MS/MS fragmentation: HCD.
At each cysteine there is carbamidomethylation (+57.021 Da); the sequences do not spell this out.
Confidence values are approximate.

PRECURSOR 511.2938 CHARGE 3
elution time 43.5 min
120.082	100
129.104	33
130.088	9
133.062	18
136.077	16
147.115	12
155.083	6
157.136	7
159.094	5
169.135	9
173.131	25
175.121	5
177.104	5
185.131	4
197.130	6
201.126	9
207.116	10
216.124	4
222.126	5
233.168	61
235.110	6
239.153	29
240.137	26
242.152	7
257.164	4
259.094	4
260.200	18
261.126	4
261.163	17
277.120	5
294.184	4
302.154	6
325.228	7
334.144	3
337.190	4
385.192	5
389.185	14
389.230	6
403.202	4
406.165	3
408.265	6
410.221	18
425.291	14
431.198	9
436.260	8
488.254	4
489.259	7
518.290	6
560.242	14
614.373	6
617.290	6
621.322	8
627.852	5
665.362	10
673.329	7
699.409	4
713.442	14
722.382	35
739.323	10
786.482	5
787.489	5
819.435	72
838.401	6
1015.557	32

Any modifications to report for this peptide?
No, nothing to report.

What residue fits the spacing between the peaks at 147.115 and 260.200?
The residue matching the gap of 113.085 is leucine or isoleucine (L/I), residue mass 113.084.

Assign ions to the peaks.
y(1)+ +K	147.115
y(2)+ +L	260.200
y(4)+ +EE	518.290
y(5)+ +F	665.362
y(6)+ +G	722.382
y(7)+ +P	819.435
y(7)++	410.221
y(9)+ +PV	1015.557
b(2)+ +FL	261.163
b(5)+ +QKP	614.373
b(6)+ +V	713.442
y(1)-H2O+	129.104
y(1)-NH3+	130.088
y(11)-NH3++	627.852
a(2)+	233.168
internal PG	155.083
internal PV-CO	169.135
internal PV	197.130
internal LQ	242.152
internal QK	257.164
internal EE	259.094
internal FE	277.120
internal PVP	294.184
internal PGF	302.154
internal KPV	325.228
internal GFE	334.144
internal FEE	406.165
internal PGFE	431.198
internal PGFEE	560.242
internal PGFEEL	673.329
imm F	120.082

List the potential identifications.
FLQKPVPGFEELK (near certain)

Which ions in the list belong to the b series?
b2, b5 and b6.